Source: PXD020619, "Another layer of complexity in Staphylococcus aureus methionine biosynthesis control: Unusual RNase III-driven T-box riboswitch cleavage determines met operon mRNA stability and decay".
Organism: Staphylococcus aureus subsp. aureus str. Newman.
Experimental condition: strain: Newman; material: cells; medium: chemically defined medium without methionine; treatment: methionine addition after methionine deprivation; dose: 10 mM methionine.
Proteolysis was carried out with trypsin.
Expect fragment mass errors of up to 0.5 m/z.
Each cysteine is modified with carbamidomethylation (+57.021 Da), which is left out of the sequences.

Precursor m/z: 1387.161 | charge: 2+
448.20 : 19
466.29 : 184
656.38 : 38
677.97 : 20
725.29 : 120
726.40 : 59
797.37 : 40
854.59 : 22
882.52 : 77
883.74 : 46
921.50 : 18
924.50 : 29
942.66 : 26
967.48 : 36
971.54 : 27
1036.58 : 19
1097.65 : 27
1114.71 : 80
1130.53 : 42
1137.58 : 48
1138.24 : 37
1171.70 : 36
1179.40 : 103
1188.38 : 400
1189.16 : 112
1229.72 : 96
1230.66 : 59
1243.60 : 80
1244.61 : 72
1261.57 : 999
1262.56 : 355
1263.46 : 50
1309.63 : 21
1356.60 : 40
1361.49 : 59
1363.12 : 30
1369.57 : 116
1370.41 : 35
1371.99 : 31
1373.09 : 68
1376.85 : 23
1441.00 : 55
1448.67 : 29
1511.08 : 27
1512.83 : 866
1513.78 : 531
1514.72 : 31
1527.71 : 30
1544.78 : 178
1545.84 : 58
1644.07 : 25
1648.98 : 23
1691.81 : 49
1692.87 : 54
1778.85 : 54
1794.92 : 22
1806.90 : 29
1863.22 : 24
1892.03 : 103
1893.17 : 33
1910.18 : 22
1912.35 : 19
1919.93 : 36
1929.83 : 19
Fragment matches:
* 466.29 = y3
* 725.29 = y6
* 967.48 = y8
* 1130.53 = y9
* 1261.57 = y10
* 1544.78 = y13
* 1691.81 = y14
* 1778.85 = y15
* 1137.58 = y19^2
* 1188.38 = y20^2
* 656.38 = b6
* 882.52 = b8
* 1229.72 = b11
* 1512.83 = b14
* 1806.90 = b16
* 1919.93 = b17
* 448.20 = y3-H2O
* 1243.60 = y10-H2O
* 1527.71 = y13-NH3
* 1892.03 = y16 or a17
* 726.40 = y6 M+1
* 1230.66 = b11 M+1
* 1262.56 = y10 M+1
* 1513.78 = b14 M+1
* 1545.84 = y13 M+1
* 1692.87 = y14 M+1
Potential peptides:
#1 GVLETRPELSFPADMYLEGSDQYR - 0.99
Mods: none; Calculated mass: 2772.3065 Da; Explained intensity: 75%; Cleavages seen: 13 of 23; Protein match: Isoleucine--tRNA ligase (ileS, A6QG93); Organism: Staphylococcus aureus; Measured neutral mass: 2772.307 Da; Residues whose order the peaks leave open: G1-E4, P7-E8, P12-D14, G19-D21, Q22-R24